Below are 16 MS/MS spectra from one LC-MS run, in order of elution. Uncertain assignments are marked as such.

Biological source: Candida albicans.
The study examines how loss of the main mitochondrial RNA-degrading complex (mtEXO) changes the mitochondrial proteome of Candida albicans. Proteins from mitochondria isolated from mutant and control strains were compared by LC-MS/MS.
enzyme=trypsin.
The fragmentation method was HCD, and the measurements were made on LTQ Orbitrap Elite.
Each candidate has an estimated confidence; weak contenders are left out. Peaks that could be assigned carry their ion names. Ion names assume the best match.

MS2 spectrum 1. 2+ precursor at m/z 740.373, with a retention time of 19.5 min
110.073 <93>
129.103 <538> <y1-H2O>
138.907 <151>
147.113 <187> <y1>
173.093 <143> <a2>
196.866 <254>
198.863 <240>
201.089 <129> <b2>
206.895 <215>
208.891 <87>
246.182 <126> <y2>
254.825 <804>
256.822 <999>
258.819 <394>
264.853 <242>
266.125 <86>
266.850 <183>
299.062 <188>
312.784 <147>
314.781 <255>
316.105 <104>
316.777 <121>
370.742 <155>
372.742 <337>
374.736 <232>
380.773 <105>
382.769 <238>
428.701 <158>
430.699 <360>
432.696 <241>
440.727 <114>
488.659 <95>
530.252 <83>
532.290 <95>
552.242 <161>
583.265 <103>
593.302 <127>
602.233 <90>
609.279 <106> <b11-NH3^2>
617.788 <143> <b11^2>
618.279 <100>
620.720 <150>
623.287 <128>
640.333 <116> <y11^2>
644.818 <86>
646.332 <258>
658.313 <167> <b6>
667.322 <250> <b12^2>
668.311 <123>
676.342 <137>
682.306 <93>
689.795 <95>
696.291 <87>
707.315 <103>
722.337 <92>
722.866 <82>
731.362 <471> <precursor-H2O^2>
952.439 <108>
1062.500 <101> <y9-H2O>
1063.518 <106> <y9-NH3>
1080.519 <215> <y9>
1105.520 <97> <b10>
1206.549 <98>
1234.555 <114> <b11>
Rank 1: EAAKEEAPKEEVK and a sodium ion in place of a proton (+21.982 Da), position not fixed by the fragments [90%]

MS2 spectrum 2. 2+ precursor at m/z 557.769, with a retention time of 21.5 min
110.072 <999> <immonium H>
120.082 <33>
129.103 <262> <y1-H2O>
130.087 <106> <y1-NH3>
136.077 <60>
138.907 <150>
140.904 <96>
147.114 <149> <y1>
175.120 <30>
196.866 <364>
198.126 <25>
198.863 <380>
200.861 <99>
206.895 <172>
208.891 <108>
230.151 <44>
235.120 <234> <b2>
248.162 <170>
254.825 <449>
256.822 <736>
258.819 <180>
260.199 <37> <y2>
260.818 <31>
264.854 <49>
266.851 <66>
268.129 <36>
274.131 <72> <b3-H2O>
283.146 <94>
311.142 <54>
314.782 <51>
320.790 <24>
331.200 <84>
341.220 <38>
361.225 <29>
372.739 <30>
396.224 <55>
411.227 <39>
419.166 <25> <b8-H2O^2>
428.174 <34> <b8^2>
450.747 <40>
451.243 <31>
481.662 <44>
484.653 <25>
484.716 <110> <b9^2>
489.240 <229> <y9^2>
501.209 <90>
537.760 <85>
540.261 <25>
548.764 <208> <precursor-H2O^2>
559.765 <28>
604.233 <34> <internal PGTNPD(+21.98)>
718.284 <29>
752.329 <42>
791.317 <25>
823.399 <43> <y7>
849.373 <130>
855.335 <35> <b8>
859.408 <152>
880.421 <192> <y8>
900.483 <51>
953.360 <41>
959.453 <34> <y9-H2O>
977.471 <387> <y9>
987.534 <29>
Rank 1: HPGTNPDNLK + a sodium ion in place of a proton (+21.982 Da) (site open) [90%]

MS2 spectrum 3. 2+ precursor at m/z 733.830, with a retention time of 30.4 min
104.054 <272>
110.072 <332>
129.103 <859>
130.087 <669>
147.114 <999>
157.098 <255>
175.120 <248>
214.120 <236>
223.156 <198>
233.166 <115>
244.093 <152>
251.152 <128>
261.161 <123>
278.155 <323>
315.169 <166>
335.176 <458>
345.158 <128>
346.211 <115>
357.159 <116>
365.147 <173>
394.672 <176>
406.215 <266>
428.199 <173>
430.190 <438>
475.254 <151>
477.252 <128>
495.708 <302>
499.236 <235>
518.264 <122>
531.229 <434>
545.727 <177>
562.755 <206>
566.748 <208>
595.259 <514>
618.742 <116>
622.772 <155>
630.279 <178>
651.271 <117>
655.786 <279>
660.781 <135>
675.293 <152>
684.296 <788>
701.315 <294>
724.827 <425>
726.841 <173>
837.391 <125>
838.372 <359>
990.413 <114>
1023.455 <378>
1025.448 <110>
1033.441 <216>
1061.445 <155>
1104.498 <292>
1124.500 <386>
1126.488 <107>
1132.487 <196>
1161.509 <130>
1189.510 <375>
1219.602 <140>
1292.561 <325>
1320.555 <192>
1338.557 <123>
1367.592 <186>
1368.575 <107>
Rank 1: no peptide assigned

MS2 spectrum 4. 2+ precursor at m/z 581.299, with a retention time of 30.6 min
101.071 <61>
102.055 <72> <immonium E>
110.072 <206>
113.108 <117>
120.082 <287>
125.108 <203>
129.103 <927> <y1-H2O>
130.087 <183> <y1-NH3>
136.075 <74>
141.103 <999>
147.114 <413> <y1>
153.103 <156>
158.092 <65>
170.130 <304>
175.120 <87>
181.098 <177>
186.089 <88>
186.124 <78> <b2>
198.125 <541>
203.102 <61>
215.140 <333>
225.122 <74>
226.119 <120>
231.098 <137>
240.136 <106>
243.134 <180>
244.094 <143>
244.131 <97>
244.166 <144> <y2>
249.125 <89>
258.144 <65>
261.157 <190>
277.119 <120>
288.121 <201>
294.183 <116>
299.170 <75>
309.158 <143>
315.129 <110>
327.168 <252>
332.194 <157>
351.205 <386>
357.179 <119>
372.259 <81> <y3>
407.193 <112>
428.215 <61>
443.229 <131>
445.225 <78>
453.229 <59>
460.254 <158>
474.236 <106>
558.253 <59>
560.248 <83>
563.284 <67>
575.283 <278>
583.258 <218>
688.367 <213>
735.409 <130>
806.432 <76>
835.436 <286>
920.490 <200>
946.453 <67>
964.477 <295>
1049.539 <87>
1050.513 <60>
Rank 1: KGETDEEKPK as its M+1 isotope [40%]

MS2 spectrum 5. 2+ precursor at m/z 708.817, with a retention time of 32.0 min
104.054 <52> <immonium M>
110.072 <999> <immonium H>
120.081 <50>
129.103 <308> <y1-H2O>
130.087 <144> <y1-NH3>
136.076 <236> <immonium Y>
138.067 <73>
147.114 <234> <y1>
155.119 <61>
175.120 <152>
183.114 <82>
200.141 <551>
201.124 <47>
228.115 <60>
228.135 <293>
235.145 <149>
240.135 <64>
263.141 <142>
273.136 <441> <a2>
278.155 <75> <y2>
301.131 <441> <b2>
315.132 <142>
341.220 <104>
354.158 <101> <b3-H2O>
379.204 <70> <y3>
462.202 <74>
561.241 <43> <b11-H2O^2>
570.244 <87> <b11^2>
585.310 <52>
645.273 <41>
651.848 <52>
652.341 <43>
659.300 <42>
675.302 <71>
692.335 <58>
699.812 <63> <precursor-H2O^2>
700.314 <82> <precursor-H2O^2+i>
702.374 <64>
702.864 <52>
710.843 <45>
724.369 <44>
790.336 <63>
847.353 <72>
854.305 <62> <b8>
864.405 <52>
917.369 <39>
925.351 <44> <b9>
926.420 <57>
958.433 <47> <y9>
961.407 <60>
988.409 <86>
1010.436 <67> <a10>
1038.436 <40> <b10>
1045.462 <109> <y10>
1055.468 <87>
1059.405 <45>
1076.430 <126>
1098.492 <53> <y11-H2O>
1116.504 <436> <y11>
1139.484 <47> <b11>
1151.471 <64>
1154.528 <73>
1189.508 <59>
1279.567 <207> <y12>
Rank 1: HYASGNSDAITMK and a sodium ion in place of a proton (+21.982 Da), position not fixed by the fragments [90%]

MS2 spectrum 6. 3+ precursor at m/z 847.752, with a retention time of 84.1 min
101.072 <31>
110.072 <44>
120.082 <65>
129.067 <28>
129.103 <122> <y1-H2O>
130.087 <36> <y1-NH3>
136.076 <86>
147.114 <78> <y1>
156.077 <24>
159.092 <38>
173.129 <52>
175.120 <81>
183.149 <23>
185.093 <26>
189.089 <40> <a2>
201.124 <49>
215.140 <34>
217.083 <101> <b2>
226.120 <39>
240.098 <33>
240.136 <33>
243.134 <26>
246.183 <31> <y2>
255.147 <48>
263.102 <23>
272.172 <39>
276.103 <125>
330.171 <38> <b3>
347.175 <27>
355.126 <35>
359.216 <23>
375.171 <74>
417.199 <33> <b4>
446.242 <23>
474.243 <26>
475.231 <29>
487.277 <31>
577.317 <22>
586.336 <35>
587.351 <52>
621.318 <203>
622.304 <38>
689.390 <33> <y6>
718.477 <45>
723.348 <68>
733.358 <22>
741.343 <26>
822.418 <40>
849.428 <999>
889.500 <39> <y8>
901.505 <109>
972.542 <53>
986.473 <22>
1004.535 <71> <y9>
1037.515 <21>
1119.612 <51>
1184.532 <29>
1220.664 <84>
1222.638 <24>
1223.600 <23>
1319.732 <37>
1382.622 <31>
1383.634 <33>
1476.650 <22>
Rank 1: SELSPSPSTTSSSSSLDTVNDTLVK as its M+2 isotope [90%]

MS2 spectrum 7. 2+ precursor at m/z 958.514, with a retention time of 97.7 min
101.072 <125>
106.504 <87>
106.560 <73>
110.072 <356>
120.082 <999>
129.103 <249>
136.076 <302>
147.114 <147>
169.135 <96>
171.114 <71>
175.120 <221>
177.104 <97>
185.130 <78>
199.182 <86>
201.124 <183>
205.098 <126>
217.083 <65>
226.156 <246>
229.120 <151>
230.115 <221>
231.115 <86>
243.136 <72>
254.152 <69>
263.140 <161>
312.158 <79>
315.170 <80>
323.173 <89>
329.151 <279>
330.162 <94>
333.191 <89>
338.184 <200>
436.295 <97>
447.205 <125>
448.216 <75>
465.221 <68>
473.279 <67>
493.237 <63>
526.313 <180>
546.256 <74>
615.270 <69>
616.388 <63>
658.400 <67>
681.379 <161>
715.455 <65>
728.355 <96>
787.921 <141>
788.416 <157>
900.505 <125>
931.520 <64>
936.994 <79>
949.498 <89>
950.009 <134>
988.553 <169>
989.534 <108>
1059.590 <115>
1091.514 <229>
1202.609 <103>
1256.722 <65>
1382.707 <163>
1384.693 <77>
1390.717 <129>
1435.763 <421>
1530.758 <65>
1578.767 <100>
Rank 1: not identified

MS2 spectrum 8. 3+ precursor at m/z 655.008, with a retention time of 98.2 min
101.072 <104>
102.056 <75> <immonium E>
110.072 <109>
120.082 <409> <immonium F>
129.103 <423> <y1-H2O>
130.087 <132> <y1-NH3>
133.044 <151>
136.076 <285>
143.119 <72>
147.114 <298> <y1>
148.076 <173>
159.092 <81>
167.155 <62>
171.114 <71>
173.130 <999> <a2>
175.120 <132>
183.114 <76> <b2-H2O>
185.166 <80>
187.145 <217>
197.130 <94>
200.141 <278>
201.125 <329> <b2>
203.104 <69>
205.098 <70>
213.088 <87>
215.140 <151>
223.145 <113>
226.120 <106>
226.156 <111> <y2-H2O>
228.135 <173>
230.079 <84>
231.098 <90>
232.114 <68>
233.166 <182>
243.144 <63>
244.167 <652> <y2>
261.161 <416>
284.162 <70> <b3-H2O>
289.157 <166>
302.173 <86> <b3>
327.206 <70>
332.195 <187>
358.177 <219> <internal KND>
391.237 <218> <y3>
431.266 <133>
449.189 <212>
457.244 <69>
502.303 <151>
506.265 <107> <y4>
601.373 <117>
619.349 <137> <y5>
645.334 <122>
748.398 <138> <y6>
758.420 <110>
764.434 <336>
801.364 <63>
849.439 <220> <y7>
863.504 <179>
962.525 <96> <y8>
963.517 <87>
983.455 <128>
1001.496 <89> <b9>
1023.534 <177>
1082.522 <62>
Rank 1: SLTINKNDDLTELDFPK [99%]

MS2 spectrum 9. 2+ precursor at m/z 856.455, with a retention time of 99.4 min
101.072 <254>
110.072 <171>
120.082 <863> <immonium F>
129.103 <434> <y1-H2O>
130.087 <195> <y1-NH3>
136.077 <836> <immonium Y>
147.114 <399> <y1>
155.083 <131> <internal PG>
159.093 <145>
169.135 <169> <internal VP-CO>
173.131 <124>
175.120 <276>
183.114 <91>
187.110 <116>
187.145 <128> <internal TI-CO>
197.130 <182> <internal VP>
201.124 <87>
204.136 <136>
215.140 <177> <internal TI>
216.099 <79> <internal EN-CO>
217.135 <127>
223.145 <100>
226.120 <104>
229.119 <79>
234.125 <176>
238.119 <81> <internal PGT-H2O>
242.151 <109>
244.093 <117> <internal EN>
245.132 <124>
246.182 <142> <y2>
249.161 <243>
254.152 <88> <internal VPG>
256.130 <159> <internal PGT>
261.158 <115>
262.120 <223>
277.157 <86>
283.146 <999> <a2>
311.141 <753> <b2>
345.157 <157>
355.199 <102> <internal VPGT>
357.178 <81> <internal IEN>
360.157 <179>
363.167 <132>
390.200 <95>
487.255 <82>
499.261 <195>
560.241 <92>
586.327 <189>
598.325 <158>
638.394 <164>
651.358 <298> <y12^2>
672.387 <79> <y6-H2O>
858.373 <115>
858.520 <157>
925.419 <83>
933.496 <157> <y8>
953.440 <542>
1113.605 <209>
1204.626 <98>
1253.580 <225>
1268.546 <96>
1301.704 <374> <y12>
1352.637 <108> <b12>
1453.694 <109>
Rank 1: FYVPGTIENETTIVK as its M+1 isotope [99%]

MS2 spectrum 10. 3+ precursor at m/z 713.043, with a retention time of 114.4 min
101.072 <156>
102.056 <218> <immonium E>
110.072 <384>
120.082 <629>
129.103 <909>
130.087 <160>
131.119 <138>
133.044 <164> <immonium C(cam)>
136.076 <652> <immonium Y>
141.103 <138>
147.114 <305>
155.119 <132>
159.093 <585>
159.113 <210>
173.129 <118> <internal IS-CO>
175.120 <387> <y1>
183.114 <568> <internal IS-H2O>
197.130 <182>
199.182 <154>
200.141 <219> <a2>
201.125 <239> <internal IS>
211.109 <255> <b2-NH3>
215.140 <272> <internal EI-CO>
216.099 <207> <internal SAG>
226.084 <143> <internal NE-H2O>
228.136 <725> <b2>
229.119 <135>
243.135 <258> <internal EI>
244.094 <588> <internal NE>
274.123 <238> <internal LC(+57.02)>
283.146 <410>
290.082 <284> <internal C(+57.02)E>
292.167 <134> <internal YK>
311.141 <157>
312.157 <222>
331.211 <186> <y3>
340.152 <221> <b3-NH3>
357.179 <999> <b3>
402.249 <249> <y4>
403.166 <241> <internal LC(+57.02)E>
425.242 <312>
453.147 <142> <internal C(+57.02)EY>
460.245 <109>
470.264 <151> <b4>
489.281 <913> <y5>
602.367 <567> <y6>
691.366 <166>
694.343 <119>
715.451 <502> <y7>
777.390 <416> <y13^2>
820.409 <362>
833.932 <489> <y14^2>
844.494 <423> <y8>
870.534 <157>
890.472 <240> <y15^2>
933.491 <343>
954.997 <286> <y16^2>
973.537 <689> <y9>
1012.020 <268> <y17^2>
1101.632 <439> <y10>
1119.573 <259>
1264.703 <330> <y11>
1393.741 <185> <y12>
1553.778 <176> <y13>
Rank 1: INEILC(+57.02)EYKEELISAGVR as its M+1 isotope [99%]

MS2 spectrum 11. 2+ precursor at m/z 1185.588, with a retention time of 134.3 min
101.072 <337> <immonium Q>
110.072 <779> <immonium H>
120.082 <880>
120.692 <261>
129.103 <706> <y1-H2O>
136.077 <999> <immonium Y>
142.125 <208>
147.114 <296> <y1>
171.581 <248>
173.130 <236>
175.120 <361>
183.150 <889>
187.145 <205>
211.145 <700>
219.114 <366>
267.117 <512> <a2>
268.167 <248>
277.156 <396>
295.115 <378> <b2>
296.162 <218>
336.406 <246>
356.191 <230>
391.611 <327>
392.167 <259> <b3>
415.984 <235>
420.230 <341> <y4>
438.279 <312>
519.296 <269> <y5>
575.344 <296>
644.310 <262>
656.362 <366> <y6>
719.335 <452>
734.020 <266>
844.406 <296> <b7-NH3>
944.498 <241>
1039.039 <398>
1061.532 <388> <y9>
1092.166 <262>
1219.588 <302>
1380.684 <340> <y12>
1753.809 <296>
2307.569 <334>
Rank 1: YMPILN(+0.98)QEGYVELYHVAMAK [50%] or YMPILNQ(+0.98)EGYVELYHVAMAK [20%] or YMPILNQEGYVELYHVAMAK as its M+1 isotope [15%]

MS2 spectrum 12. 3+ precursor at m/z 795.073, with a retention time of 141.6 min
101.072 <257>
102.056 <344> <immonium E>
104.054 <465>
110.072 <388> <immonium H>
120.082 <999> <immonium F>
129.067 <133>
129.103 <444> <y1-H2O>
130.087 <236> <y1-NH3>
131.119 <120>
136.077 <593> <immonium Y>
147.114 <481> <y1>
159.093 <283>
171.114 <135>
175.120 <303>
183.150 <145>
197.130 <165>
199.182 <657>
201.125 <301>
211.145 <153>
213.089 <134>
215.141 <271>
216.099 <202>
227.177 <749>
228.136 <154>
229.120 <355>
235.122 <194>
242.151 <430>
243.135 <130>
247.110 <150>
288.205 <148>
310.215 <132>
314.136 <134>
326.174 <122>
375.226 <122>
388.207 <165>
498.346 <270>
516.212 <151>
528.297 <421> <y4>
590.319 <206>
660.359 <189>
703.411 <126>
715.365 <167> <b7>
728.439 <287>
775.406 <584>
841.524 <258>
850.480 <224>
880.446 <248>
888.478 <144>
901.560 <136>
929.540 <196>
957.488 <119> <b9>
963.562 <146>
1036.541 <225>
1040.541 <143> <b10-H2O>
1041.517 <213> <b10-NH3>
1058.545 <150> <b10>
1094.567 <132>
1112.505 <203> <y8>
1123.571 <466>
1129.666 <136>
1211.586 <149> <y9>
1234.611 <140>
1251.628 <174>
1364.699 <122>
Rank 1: KLESAEGLETLVEEYYPHFK as its M+1 isotope [90%]

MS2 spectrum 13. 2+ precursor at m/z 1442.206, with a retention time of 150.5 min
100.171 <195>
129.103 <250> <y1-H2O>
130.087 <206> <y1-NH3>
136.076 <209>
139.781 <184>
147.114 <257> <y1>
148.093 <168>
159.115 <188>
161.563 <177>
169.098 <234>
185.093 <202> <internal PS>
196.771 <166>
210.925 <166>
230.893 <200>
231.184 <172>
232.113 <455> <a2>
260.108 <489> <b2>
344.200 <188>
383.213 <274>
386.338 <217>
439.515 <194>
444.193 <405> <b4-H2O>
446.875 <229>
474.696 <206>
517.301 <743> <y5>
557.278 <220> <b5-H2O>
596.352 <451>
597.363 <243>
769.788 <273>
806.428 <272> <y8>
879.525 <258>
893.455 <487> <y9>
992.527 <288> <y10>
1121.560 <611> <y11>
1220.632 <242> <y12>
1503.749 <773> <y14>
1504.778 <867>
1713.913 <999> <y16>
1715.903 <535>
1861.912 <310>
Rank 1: C(+57.02)VTTLEDDSFPLPWVEVSSTTPSSVK as its M+2 isotope [90%]

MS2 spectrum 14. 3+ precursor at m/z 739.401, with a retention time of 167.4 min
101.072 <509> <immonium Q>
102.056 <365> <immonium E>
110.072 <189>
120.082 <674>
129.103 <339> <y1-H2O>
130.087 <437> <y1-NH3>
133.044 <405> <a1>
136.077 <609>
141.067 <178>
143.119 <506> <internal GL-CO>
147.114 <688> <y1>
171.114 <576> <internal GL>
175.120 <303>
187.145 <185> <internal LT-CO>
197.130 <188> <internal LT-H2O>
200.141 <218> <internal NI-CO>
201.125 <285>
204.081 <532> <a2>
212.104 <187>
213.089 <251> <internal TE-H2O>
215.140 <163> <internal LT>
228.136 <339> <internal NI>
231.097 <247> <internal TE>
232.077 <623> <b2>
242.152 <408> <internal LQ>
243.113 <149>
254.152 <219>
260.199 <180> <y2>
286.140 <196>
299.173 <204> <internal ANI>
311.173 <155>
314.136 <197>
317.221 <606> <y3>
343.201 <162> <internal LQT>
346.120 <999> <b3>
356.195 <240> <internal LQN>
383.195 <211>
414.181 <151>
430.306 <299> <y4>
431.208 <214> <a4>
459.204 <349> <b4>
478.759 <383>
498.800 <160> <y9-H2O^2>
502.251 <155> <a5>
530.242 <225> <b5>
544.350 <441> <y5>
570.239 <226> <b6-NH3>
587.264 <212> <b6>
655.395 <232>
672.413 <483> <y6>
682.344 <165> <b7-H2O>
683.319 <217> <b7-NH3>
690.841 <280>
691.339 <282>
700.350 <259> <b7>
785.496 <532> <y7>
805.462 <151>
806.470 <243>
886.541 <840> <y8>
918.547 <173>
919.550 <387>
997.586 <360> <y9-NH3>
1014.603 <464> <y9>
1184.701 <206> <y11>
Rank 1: C(+57.02)ANIAGLTETGLQTLQNLGIK as its M+1 isotope [99%]

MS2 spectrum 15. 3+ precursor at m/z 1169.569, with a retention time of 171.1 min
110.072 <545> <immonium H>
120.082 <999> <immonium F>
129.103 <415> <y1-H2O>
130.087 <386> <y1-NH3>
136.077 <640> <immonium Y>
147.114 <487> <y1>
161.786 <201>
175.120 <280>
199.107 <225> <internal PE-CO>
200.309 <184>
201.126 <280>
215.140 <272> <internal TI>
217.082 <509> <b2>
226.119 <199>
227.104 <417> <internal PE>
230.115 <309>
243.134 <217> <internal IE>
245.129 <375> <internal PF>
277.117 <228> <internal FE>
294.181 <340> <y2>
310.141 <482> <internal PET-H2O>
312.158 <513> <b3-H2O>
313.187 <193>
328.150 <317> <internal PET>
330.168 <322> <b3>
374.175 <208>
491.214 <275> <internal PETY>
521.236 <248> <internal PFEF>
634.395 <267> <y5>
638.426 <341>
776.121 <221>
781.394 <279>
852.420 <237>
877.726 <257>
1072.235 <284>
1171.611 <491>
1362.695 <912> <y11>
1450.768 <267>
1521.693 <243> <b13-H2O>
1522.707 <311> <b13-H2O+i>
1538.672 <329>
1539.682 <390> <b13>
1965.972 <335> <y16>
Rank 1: DTIESETN(+0.98)KPFEFPETYISEIDFHNLLFK as its M+2 isotope [90%]

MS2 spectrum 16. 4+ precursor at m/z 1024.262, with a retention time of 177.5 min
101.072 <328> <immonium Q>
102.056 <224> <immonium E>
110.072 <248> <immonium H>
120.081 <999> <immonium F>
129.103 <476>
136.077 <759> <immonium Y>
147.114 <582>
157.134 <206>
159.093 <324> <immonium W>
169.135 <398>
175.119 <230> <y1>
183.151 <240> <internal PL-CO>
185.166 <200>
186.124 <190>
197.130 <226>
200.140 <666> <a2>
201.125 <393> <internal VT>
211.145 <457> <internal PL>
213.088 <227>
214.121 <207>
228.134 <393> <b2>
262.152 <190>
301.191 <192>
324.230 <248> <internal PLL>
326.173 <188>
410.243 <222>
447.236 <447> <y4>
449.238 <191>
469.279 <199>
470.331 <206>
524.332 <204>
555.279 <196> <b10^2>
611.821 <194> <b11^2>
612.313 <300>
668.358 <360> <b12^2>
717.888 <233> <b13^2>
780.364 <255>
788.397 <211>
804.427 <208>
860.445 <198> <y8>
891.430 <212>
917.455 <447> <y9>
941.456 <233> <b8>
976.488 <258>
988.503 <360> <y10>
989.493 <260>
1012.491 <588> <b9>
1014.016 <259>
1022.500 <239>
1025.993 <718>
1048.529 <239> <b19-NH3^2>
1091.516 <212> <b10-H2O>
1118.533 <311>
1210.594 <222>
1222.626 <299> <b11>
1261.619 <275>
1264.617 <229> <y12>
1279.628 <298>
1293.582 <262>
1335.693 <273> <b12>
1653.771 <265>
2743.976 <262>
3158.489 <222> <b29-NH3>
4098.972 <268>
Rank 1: NLYHADQVAPLLVYLGSEEVEVTGETFEAGGGWIGNTR as its M+2 isotope [90%]